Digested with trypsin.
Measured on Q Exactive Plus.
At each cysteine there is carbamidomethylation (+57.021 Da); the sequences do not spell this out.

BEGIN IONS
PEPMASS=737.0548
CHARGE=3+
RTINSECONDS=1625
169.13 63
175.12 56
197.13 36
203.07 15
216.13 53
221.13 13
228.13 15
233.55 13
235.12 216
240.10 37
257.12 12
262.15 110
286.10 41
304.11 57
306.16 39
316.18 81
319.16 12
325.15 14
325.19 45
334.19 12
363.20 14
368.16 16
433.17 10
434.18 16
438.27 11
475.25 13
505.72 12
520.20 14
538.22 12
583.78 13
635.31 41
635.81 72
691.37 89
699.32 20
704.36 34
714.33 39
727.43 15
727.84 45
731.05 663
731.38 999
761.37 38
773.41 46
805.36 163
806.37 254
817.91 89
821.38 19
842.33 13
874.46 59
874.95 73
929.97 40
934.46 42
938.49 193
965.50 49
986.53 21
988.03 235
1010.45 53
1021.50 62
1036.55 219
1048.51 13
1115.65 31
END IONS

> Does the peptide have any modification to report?
None to report.

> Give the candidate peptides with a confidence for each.
HPVQLLNQIRPGSQYSESR
Assignment confidence: confident, 99%

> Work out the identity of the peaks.
y1 = 175.12 | y2 = 262.15 | y9 = 1010.45 | y9++ = 505.72 | y10++ = 583.78 | y12++ = 704.36 | y13++ = 761.37 | y14++ = 817.91 | y15++ = 874.46 | y16++ = 938.49 | y17++ = 988.03 | y18++ = 1036.55 | y18+++ = 691.37 | b2 = 235.12 | b3 = 334.19 | y16-NH3++ = 929.97 | b3-H2O = 316.18 | b17-H2O++ = 965.50 | precursor-H2O+++ = 731.05 | precursor-NH3+++ = 731.38 | int(PV-CO) = 169.13 | int(PV) = 197.13 | int(VQ) = 228.13 | int(SES-H2O) = 286.10 | int(SES) = 304.11 | int(PVQ) = 325.19